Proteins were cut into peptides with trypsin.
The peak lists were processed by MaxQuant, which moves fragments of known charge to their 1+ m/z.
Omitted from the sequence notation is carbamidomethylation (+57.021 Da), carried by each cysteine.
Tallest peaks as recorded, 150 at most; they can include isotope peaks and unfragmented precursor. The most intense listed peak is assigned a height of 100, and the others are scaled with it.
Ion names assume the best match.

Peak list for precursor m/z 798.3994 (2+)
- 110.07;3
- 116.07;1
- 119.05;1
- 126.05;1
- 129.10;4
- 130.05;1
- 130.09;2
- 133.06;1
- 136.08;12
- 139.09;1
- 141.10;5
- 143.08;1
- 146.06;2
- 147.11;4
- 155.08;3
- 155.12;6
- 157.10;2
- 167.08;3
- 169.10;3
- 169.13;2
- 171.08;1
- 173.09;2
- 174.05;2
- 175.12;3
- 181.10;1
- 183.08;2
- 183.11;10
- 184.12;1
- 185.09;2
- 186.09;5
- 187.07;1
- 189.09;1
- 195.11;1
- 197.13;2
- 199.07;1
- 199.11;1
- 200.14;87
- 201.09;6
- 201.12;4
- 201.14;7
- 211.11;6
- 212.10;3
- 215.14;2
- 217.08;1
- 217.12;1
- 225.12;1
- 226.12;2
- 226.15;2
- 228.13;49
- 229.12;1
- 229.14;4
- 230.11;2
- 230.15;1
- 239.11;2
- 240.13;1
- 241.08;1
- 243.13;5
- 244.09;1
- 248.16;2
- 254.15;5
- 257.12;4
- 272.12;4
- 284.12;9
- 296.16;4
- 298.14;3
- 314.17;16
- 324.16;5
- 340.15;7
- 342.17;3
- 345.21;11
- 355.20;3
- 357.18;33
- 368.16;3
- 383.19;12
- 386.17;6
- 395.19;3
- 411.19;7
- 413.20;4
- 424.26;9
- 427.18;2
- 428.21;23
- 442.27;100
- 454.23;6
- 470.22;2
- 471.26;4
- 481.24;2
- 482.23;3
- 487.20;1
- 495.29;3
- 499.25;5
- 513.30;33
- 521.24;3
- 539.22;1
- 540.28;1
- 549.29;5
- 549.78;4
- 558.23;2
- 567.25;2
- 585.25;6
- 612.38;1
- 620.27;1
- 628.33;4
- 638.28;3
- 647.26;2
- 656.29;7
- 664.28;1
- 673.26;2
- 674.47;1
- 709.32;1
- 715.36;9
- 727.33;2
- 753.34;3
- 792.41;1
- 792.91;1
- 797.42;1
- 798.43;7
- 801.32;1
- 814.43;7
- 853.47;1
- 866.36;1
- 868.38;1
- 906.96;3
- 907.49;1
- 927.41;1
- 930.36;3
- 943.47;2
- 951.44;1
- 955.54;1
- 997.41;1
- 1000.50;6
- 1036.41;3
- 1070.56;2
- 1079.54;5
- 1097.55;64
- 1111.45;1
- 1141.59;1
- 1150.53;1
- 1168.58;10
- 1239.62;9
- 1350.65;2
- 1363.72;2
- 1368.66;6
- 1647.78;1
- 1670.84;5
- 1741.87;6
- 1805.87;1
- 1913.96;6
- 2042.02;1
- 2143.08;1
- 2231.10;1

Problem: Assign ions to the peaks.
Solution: 129.10 y1-H2O, 130.09 y1-NH3, 141.10 internal AP-CO, 143.08 internal AA, 147.11 y1, 155.08 internal PG, 169.10 internal AP, 173.09 internal EA-CO, 181.10 internal PT-H2O, 183.08 internal EA-H2O, 187.07 internal GE, 195.11 internal PP, 199.11 internal PT, 200.14 a2, 201.09 internal EA, 201.12 internal EV-CO, 201.14 a2 M+1, 211.11 b2-NH3, 215.14 internal IE-CO, 225.12 internal IE-H2O, 226.12 internal APG, 228.13 b2, 229.12 internal EV, 229.14 b2 M+1, 230.15 y2-H2O, 240.13 internal AAP, 243.13 internal IE, 248.16 y2, 272.12 internal EAA, 284.12 internal PGE, 296.16 internal PPT, 314.17 internal IEA, 340.15 b3-NH3, 345.21 y3, 357.18 b3, 383.19 internal PGEV, 411.19 b4-NH3, 424.26 y4-H2O, 428.21 b4, 442.27 y4, 470.22 internal PGEVS, 471.26 a5, 481.24 b5-H2O, 482.23 b5-NH3, 495.29 y5-H2O, 499.25 b5, 513.30 y5, 585.25 internal PGEVSD, 628.33 y6, 715.36 y7, 814.43 y8, 943.47 y9, 951.44 b10-NH3, 1000.50 y10, 1079.54 y11-H2O, 1097.55 y11, 1168.58 y12, 1239.62 y13, 1350.65 y14-H2O, 1368.66 y14

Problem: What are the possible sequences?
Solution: NIEAAPGEVSDAPPTK
Estimated confidence: 99%

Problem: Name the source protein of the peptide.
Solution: La-related protein 1 isoform X1 (LOC118281112, A0A9R0E1W7, Spodoptera frugiperda), residues 29 to 44 (shared; other genes: 2).